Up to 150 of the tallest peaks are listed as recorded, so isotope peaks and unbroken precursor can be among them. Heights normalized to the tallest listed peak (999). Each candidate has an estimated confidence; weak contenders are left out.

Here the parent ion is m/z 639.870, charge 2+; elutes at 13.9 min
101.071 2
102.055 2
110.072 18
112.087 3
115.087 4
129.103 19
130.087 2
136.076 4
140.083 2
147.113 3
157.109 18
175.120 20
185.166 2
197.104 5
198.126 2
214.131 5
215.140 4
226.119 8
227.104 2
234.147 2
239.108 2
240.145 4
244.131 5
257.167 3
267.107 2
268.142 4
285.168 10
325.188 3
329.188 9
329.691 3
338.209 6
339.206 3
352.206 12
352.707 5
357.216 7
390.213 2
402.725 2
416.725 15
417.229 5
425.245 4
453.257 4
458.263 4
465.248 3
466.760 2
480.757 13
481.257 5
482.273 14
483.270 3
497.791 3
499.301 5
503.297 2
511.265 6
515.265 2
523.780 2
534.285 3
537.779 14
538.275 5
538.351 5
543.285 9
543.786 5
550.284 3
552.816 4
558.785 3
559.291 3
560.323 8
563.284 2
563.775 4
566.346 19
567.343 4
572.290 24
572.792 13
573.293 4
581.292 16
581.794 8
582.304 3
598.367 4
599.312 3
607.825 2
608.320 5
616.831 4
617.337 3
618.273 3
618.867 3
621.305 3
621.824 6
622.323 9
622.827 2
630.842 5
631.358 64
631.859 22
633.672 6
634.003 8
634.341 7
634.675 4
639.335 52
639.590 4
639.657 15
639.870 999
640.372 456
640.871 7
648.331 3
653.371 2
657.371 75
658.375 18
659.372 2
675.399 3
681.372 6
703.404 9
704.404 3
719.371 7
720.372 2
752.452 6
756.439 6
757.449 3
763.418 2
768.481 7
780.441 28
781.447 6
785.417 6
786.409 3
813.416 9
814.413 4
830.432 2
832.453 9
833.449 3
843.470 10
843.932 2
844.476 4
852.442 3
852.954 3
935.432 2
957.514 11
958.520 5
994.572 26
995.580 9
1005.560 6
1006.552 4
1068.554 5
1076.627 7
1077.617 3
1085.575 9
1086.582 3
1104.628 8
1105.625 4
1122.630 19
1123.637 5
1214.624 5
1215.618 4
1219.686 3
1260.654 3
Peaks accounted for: 175.120 = y1 +R; 499.301 = y4 +PQV; 598.367 = y5 +V; 768.481 = y7 +AV; 994.572 = y9 +PE; 497.791 = y9 2+; 1122.630 = y10 +Q; 285.168 = b2 +RQ; 511.265 = b4 +PE; 582.304 = b5 +A; 681.372 = b6 +V; 780.441 = b7 +V; 1005.560 = b9 +PQ; 1104.628 = b10 +V; 552.816 = b10 2+; 157.109 = y1-H2O; 482.273 = y4-NH3; 268.142 = b2-NH3; 763.418 = b7-NH3; 483.270 = a4; 1076.627 = a10; 631.358 = precursor-NH3 2+; 639.870 = precursor 2+; 325.188 = internal VPQ; 101.071 = imm(Q); 102.055 = imm(E); 112.087 = imm(R-NH3); 631.859 = precursor-NH3 2+ iso1; 640.372 = precursor 2+ iso1; 640.871 = precursor 2+ iso2; 781.447 = b7 iso1; 995.580 = y9 iso1; 1105.625 = b10 iso1; 1123.637 = y10 iso1
Candidate peptides:
1) RQPEAVVPQVR - near certain
Modifications: none
Molecular formula: C55H95N19O16
Calculated mass: 1277.7204 Da
Explained intensity: 70%
Cleavages seen: 8 of 10
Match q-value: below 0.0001
Species: Nitratidesulfovibrio vulgaris
Observed mass: 1277.725 Da
Order taken from the database: P3-E4, P8-Q9
Likely interfering peptide: GRPAAIHEQNSVPGLTNR [z=3] - 214.131 = b2; 390.213 = y3; 453.257 = b5; 503.297 = y4; 560.323 = y5; 566.346 = b6; 657.371 = y6; 703.404 = b7; 756.439 = y7; 832.453 = b8; 843.470 = y8; 957.514 = y9; 1085.575 = y10; 1214.624 = y11; 1260.654 = b12

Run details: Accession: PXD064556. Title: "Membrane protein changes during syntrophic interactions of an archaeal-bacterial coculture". The study covers Nitratidesulfovibrio vulgaris str. Hildenborough and Methanococcus maripaludis S2. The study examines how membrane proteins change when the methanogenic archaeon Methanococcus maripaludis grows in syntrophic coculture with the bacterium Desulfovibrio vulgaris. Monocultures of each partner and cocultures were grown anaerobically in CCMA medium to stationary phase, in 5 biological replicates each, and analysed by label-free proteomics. Recorded for this sample: material: whole cells; medium: CCMA medium, anaerobic, 37 °C; time: stationary phase. Digestion of the proteins employed trypsin. Spectra were recorded on Orbitrap Exploris 480 using HCD fragmentation.